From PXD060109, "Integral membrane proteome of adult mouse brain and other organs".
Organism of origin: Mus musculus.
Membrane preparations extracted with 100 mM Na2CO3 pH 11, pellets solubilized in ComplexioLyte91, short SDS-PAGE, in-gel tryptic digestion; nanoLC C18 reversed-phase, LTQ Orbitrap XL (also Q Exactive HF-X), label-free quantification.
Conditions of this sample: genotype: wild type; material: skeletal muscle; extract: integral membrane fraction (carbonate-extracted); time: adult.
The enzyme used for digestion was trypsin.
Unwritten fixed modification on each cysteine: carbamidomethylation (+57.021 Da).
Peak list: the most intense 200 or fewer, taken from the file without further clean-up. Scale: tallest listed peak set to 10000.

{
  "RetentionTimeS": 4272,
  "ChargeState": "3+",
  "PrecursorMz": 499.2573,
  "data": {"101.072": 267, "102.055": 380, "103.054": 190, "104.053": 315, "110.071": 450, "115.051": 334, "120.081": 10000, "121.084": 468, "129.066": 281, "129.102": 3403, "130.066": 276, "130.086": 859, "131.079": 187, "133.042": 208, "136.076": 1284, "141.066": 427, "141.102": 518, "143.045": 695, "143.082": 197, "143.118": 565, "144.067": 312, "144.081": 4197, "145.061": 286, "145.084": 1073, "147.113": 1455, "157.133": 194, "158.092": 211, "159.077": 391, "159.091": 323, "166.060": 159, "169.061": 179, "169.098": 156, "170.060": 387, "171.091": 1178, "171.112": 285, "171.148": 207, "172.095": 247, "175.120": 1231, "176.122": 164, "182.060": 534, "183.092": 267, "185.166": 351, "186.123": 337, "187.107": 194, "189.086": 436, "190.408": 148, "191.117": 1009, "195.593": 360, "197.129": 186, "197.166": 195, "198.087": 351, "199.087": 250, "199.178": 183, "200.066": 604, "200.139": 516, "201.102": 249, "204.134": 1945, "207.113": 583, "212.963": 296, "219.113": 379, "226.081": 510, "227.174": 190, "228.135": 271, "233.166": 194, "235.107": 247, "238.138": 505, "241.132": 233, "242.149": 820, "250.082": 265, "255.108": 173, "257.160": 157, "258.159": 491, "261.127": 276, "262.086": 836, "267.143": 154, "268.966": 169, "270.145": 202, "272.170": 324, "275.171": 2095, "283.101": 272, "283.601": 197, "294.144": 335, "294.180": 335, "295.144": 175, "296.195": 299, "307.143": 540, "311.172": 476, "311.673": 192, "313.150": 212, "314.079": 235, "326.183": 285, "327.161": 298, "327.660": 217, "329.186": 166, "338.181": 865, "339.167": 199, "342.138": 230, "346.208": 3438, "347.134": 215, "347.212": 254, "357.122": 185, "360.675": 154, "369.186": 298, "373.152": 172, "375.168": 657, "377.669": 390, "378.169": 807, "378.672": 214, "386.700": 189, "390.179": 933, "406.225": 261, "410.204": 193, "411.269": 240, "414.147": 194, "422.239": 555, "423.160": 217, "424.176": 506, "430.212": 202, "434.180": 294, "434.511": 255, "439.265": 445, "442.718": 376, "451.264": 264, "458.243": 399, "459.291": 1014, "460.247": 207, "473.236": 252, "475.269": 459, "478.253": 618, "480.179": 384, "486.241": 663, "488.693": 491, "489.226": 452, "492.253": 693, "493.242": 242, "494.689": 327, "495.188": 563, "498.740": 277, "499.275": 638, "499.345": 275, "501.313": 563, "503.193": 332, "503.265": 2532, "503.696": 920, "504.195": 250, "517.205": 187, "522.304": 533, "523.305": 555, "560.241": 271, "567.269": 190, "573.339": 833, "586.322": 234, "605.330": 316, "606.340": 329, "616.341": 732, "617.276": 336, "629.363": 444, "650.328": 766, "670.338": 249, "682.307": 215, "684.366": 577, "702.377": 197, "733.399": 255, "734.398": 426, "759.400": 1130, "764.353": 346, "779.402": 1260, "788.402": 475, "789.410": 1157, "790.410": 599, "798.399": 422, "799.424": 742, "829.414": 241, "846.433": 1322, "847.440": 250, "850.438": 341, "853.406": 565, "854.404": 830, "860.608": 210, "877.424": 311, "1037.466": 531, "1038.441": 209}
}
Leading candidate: KNM[Oxidation]LFSGT[Formyl]NIAAGK (probable, 85%)
Modifications: oxidation on M3 and formylation on T8
Share of listed intensity explained: 39%
Bond coverage: 11 of 13
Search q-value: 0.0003
Residues the ladder does not order: K1-M3
Fragment annotation:
147.113	y1
204.134	y2
275.171	y3
346.208	y4
459.291	y5
573.339	y6
702.377	y7
759.400	y8
846.433	y9
390.179	b3
195.593	b3^2
503.265	b4
650.328	b5
369.186	b6^2
1037.466	b9
129.102	y1-H2O
130.086	y1-NH3
186.123	y2-H2O
187.107	y2-NH3
257.160	y3-H2O
329.186	y4-NH3
684.366	y7-H2O
829.414	y9-NH3
326.183	b3-CH4SO
373.152	b3-NH3
439.265	b4-CH4SO
486.241	b4-NH3
360.675	b6-NH3^2
567.269	b10-NH3^2
475.269	a4
375.168	internal NM[Oxidation]L
104.053	immonium M
120.081	immonium F
121.084	immonium F+i
347.212	y4+i
847.440	y9+i